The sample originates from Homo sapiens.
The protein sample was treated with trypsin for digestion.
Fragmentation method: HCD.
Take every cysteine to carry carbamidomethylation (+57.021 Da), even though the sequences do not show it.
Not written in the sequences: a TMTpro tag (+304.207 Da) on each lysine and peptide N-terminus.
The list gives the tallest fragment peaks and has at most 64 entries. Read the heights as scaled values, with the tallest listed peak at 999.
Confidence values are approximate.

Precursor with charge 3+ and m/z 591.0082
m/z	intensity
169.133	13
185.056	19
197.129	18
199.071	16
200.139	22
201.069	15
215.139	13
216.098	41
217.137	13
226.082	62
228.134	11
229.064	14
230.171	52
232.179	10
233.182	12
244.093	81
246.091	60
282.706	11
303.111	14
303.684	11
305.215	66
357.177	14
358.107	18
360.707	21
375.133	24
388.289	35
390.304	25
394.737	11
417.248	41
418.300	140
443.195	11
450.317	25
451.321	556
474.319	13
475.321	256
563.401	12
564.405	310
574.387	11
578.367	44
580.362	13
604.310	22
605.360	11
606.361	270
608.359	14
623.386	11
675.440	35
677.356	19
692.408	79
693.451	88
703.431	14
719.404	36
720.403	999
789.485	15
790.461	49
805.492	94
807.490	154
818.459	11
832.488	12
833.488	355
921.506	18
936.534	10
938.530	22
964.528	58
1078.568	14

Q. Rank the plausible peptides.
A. LGMNLMNELK
Confidence: 99%

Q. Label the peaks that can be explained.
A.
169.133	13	none
185.056	19	none
197.129	18	none
199.071	16	none
200.139	22	internal NL-28
201.069	15	none
215.139	13	none
216.098	41	internal NE-28
217.137	13	none
226.082	62	internal NE-18
228.134	11	internal NL
229.064	14	none
230.171	52	none
232.179	10	none
233.182	12	none
244.093	81	internal NE
246.091	60	internal MN
282.706	11	y2^2
303.111	14	internal GMN
303.684	11	none
305.215	66	whole tag
357.177	14	internal NEL
358.107	18	none
360.707	21	none
375.133	24	internal MNE
388.289	35	none
390.304	25	a1
394.737	11	none
417.248	41	none
418.300	140	b1
443.195	11	none
450.317	25	none
451.321	556	y1
474.319	13	none
475.321	256	b2
563.401	12	none
564.405	310	y2
574.387	11	none
578.367	44	a3
580.362	13	none
604.310	22	none
605.360	11	none
606.361	270	b3
608.359	14	none
623.386	11	none
675.440	35	y3-18
677.356	19	none
692.408	79	a4
693.451	88	y3
703.431	14	none
719.404	36	none
720.403	999	b4
789.485	15	y4-18
790.461	49	y4-17
805.492	94	a5
807.490	154	y4
818.459	11	none
832.488	12	none
833.488	355	b5
921.506	18	y5-17
936.534	10	a6
938.530	22	y5
964.528	58	b6
1078.568	14	b7